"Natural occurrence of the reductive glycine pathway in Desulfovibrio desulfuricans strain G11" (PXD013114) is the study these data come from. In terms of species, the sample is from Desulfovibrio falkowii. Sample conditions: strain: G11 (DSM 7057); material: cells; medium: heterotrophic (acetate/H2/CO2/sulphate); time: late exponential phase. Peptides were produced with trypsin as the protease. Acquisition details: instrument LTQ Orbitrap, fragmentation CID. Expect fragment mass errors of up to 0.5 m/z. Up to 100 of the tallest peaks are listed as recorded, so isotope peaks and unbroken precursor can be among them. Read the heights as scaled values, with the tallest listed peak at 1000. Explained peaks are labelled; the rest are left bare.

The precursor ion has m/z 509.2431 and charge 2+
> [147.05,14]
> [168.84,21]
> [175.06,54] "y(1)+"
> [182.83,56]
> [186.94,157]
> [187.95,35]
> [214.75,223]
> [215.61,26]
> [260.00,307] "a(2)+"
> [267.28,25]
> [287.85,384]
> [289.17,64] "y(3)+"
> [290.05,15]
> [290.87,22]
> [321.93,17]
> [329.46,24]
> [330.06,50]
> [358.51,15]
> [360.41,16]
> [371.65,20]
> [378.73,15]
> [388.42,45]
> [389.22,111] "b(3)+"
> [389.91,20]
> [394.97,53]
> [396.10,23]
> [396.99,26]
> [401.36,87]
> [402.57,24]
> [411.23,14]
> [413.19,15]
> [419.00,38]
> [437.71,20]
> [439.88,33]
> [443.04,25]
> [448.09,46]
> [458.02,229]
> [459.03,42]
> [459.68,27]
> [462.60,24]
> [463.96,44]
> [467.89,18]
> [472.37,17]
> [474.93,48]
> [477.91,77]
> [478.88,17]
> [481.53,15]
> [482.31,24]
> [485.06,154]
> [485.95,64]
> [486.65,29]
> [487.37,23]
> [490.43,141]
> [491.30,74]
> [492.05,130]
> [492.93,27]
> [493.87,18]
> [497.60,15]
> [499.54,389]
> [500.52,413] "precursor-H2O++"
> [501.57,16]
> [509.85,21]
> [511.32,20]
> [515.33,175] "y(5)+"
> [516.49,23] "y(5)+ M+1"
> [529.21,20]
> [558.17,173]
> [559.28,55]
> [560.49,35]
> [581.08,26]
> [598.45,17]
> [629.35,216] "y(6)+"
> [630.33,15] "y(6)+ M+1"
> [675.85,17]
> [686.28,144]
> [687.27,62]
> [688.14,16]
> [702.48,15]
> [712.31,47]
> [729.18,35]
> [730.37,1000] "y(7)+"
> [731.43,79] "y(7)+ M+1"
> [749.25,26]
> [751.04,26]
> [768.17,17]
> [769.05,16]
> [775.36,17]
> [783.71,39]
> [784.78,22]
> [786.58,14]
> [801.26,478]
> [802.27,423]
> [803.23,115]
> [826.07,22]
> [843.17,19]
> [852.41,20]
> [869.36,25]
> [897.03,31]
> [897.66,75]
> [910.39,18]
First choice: C(pam)ITNPEGGR
Match confidence: 98%
Close rivals: n/a
Modified residues: propionamide on C1; Formula: C40H68N14O15S; Theoretical neutral mass: 1016.4709 Da; Share of listed intensity explained: 31%; Cleavages seen: 5 of 8; Taxon: Desulfovibrio falkowii; Measured neutral mass: 1016.472 Da